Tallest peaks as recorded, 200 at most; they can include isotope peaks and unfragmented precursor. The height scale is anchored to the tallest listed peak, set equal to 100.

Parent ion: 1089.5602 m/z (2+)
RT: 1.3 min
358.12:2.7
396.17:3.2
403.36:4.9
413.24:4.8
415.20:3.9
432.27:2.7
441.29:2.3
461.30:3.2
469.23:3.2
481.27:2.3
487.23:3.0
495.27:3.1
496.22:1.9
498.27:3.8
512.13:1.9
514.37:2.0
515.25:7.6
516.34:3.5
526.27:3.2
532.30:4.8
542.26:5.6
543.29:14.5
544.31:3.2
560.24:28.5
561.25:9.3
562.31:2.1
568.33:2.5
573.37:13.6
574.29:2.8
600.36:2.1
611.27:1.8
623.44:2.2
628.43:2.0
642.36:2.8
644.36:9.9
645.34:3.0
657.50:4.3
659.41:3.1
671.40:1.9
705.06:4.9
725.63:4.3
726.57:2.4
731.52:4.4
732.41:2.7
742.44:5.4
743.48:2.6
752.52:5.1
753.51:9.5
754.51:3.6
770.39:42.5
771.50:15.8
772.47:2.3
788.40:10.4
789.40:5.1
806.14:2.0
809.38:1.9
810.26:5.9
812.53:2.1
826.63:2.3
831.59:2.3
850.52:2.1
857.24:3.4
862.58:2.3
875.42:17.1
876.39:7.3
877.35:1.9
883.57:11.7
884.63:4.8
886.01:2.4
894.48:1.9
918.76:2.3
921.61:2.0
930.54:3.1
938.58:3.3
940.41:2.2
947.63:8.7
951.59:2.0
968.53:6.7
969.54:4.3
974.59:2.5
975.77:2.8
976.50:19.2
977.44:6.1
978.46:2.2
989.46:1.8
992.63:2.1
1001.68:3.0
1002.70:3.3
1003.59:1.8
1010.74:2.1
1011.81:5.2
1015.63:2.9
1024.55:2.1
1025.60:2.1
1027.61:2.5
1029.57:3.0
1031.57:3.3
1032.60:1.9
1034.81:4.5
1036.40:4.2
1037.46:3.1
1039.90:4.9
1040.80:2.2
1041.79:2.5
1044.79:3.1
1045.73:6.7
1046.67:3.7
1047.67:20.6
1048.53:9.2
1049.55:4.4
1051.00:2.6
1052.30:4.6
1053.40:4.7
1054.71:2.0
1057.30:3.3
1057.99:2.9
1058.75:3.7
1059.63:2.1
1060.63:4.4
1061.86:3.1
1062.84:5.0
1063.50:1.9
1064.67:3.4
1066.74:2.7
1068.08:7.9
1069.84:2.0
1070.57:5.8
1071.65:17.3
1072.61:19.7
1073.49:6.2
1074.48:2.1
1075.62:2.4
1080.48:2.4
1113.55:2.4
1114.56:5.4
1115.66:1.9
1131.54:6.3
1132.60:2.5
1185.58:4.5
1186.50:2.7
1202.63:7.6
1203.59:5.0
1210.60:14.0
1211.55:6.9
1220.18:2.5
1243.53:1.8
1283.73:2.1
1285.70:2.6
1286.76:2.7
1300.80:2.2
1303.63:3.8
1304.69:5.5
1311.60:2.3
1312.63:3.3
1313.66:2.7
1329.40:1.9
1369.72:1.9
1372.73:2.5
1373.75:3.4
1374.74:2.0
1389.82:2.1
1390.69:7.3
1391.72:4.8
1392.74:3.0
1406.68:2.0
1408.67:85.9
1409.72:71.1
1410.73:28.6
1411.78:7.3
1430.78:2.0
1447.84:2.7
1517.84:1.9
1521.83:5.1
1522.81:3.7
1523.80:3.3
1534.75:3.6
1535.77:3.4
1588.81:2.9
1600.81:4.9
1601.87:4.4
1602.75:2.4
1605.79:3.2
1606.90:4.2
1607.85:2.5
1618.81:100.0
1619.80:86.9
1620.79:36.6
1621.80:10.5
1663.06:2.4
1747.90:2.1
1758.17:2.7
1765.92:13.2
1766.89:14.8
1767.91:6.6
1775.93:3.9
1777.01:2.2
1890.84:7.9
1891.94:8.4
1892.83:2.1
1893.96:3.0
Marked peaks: 516.34 -> y4; 573.37 -> y5; 644.36 -> y6; 788.40 -> y8; 875.42 -> y9; 976.50 -> y10; 1047.67 -> y11; 1210.60 -> y12; 1311.60 -> y13; 1408.67 -> y14; 1521.83 -> y15; 1618.81 -> y16; 1765.92 -> y17; 883.57 -> y17^2+; 1893.96 -> y18; 947.63 -> y18^2+; 413.24 -> b4; 560.24 -> b5; 770.39 -> b7; 968.53 -> b9; 1131.54 -> b10; 1202.63 -> b11; 1303.63 -> b12; 1534.75 -> b15; 1605.79 -> b16; 1775.93 -> b18; 1890.84 -> b19; 498.27 -> y4-H2O; 1600.81 -> y16-H2O; 396.17 -> b4-NH3; 542.26 -> b5-H2O; 543.29 -> b5-NH3; 753.51 -> b7-NH3; 850.52 -> b8-NH3; 1113.55 -> b10-H2O; 1114.56 -> b10-NH3; 1185.58 -> b11-NH3; 1285.70 -> b12-H2O; 1372.73 -> b13-H2O; 1373.75 -> b13-NH3; 1430.78 -> b14-NH3; 1588.81 -> b16-NH3; 532.30 -> a5; 742.44 -> a7; 544.31 -> b5-NH3 iso1; 561.25 -> b5 iso1; 574.29 -> y5 iso1; 645.34 -> y6 iso1; 754.51 -> b7-NH3 iso1; 771.50 -> b7 iso1; 789.40 -> y8 iso1; 876.39 -> y9 iso1; 969.54 -> b9 iso1; 977.44 -> y10 iso1; 1048.53 -> y11 iso1; 1115.66 -> b10-NH3 iso1; 1132.60 -> b10 iso1; 1186.50 -> b11-NH3 iso1; 1203.59 -> b11 iso1; 1211.55 -> y12 iso1; 1374.74 -> b13-NH3 iso1; 1409.72 -> y14 iso1; 1522.81 -> y15 iso1; 1535.77 -> b15 iso1; 1619.80 -> y16 iso1; 1766.89 -> y17 iso1; 1777.01 -> b18 iso1; 1891.94 -> b19 iso1
Proposed peptide: VGQQFPLPTYATSGSAGLDLR
Posterior probability: 0.99
Theoretical neutral mass: 2177.1117 Da
Cleavages seen: 16 of 20
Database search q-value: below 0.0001
Neutral mass: 2177.106 Da
Order not fixed by the main ion series: V1-Q3, G14-S15, L20-R21

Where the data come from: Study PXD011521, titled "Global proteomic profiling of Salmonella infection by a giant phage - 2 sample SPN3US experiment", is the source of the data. Protease: trypsin. Instrument used: LTQ Orbitrap Velos. MS2 resolution: low (0.5 m/z tolerance).